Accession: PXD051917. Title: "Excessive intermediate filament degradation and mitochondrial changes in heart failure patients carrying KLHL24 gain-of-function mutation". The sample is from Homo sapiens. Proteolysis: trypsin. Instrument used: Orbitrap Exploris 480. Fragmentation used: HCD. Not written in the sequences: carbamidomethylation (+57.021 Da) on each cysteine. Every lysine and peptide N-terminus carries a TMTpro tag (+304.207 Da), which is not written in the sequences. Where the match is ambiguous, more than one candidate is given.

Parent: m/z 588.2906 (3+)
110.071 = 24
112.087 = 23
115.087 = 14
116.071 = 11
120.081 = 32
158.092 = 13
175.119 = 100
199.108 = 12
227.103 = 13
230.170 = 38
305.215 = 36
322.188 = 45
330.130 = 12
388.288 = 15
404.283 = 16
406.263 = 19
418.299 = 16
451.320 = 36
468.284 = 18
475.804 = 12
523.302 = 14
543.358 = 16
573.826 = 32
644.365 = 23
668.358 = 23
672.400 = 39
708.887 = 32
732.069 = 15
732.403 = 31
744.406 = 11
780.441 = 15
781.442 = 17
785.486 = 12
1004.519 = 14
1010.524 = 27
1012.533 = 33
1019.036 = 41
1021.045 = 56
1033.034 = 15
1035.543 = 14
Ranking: {"TFDTNGDGTIDFR": "90%"}
Calculated monoisotopic mass: 1761.8494 Da
Precursor error: +0.3 ppm
Explained intensity: 29%
Protein match: Hippocalcin-like protein 1 (HPCAL1, P37235)
Location: 71-83
Species: Homo sapiens
Order taken from the database: F2-D3, T4-D11
Interpreted peaks: {"112.087": "immonium R-17", "120.081": "immonium F", "158.092": "y1-17", "175.119": "y1", "305.215": "intact tag", "322.188": "y2", "406.263": "b1", "668.358": "b3"}